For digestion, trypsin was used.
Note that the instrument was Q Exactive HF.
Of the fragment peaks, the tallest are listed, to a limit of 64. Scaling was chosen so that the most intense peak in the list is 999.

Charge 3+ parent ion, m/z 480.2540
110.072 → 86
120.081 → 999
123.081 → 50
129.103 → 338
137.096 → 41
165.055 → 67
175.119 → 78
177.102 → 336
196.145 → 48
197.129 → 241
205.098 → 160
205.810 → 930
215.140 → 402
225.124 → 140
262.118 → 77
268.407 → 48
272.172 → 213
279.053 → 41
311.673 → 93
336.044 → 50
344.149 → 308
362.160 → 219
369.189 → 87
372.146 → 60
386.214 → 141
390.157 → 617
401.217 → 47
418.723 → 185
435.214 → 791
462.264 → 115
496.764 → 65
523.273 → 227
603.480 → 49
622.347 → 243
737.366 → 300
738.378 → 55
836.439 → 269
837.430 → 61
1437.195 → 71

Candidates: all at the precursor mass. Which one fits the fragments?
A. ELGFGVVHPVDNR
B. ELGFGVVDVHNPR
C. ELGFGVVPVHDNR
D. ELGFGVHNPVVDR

B, sequence ELGFGVVDVHNPR. Matching the b and y ions to the spectrum gives 6 for A, 11 for B, 6 for C and 4 for D.

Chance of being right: 0.99
Interpreted peaks: 110.072 [imm H] | 120.081 [imm F] | 175.119 [y1] | 177.102 [internal GF-CO] | 205.098 [internal GF] | 215.140 [a2] | 225.124 [b2-H2O] | 262.118 [internal GFG] | 272.172 [y2] | 311.673 [y5^2] | 369.189 [y6^2] | 386.214 [y3] | 418.723 [y7^2] | 496.764 [y9^2] | 523.273 [y4] | 622.347 [y5] | 737.366 [y6] | 836.439 [y7]